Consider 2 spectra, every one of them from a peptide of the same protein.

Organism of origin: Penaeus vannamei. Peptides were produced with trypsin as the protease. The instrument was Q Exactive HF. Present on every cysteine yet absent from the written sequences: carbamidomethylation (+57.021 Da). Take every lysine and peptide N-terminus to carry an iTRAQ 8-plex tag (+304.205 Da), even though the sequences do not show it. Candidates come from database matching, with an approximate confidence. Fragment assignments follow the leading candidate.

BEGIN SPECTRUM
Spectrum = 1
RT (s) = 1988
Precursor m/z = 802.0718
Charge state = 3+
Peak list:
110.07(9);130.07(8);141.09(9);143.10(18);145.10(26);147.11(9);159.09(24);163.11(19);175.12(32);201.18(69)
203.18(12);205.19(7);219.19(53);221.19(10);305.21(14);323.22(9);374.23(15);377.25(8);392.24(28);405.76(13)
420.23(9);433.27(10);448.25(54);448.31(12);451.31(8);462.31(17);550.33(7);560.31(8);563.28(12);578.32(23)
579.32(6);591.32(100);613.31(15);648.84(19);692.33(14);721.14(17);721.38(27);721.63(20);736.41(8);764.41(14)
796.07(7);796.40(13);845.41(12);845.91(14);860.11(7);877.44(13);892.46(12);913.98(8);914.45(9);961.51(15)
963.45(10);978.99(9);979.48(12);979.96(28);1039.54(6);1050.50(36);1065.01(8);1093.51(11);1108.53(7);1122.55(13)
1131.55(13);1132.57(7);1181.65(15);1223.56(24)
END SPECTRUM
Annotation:
- y1 +R, 175.12
- y4 +SSV, 448.25
- y5 +D, 563.28
- y8 +GKE, 1181.65
- y8(2+), 591.32
- y9(2+) +N(deam), 648.84
- b1 +S, 392.24
- b2 +W, 578.32
- b3 +W, 764.41
- b4 +Q, 892.46
- b5 +S, 979.48
- b6 +E, 1108.53
- b7 +N(deam), 1223.56
- b11(2+), 978.99
- b2-18, 560.31
- a2, 550.33
- a3, 736.41
- prec-18(3+), 796.07
- prec-17(3+), 796.40
- Imm-W, 159.09
Peptide matches:
#1 SWWQSEN(deam)GKEDSSVR	99%

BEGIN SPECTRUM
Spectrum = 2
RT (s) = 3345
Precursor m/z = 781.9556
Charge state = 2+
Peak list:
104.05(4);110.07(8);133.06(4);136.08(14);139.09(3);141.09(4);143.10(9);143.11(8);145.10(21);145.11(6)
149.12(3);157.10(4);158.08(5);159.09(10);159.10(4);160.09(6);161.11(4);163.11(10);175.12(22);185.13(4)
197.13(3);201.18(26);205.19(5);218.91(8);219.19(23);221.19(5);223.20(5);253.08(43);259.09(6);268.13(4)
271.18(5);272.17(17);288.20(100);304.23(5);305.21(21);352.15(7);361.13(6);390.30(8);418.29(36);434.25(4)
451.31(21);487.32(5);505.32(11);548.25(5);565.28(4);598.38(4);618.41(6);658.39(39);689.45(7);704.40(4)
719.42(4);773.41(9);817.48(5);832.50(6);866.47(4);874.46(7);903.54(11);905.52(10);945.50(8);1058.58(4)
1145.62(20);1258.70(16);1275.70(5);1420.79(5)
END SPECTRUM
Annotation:
- y1 +R, 175.12
- y2 +L, 288.20
- y6, 658.39
- y7 +N(deam), 773.41
- y8 +T, 874.46
- y9 +A, 945.50
- y10 +L, 1058.58
- y11 +S, 1145.62
- b1 +I, 418.29
- b2 +S, 505.32
- b3 +L, 618.41
- b4 +A, 689.45
- b6 +TN(deam), 905.52
- b10, 1275.70
- y2-17, 271.18
- b2-18, 487.32
- b10-17, 1258.70
- a1, 390.30
- LA internal, 185.13
Peptide matches:
#1 ISLATN(deam)ALADLR	99%

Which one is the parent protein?
Laminin subunit beta-1 (C7M84_007646, A0A423TBN1).